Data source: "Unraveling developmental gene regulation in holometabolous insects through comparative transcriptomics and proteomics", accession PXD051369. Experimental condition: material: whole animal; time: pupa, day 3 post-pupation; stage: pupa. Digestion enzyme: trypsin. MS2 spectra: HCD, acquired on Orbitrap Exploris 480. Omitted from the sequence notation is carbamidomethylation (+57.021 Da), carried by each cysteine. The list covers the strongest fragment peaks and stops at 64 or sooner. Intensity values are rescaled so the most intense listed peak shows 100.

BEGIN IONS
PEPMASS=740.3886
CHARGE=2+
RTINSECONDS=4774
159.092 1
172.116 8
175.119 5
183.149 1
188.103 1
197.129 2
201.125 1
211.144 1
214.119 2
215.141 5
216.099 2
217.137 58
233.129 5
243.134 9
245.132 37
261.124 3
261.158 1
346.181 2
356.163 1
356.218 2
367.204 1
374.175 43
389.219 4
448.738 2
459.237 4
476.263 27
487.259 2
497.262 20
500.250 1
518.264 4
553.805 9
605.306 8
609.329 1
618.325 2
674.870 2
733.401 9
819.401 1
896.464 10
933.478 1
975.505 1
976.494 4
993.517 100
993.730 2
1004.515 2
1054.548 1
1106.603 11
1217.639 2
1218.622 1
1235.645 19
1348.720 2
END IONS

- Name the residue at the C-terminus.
  R (arginine).

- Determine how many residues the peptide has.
  Length: 12 residues.

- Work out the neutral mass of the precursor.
  A neutral mass of 1478.763 Da follows from (m/z − 1.00728) × 2.

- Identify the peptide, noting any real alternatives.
  MIELPYKEPGFR
Conf.: 99%

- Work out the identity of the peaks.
  175.119 -> y1 | 183.149 -> internal LP-CO | 211.144 -> internal LP | 215.141 -> internal IE-CO | 217.137 -> a2 | 233.129 -> internal PY-CO | 243.134 -> internal IE | 245.132 -> b2 | 261.124 -> internal PY | 346.181 -> a3 | 356.163 -> b3-H2O | 356.218 -> internal IEL | 367.204 -> y6^2 | 374.175 -> b3 | 389.219 -> internal PYK | 448.738 -> y7^2 | 459.237 -> y4-NH3 | 476.263 -> y4 | 487.259 -> b4 | 497.262 -> y8^2 | 518.264 -> internal PYKE | 553.805 -> y9^2 | 605.306 -> y5 | 618.325 -> y10^2 | 674.870 -> y11^2 | 733.401 -> y6 | 896.464 -> y7 | 975.505 -> y8-H2O | 976.494 -> y8-NH3 | 993.517 -> y8 | 1004.515 -> b8 | 1106.603 -> y9 | 1217.639 -> y10-H2O | 1218.622 -> y10-NH3 | 1235.645 -> y10 | 1348.720 -> y11

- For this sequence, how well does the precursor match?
  Calculation gives m/z 740.3869, hence an error of +2.3 ppm.